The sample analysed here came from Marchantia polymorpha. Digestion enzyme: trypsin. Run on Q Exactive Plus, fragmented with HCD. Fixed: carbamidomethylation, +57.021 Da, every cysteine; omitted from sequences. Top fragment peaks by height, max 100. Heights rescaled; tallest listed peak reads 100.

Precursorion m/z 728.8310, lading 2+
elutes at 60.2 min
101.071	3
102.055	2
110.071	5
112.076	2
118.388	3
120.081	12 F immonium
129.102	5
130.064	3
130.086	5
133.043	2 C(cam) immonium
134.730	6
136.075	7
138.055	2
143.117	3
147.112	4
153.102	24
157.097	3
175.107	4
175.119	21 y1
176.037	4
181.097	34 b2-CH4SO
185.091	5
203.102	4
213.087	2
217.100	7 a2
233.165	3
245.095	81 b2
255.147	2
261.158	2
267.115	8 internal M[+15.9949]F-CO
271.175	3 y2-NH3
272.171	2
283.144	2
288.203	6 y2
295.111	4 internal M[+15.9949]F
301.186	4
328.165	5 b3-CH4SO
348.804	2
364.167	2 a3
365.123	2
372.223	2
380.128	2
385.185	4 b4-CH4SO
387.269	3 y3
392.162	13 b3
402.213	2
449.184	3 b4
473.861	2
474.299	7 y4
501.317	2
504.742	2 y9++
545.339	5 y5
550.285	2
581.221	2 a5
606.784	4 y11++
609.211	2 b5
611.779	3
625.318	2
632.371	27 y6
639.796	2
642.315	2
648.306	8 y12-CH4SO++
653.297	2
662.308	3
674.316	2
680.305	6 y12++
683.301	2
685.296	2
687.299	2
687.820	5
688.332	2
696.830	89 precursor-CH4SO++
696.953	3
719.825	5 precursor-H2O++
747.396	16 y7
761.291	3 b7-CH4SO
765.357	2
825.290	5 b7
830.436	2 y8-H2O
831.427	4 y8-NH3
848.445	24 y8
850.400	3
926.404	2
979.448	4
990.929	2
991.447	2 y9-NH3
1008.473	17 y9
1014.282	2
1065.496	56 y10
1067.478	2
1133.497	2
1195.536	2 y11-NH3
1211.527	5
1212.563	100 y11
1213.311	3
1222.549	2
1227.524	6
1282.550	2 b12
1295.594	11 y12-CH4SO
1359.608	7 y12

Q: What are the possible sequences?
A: PM[+15.9949]FGCTDSASVLR (prob. 99%)

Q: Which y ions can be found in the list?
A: y1, y2, y3, y4, y5, y6, y7, y8, y9, y10, y11 and y12.

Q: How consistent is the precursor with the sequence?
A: By calculation the m/z is 728.8316, which means an error of -0.8 ppm.

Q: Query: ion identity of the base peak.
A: m/z 1212.563 is identified as y11, representing the last 11 residues (FGCTDSASVLR), charge 1+.

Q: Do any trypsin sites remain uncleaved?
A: None were missed.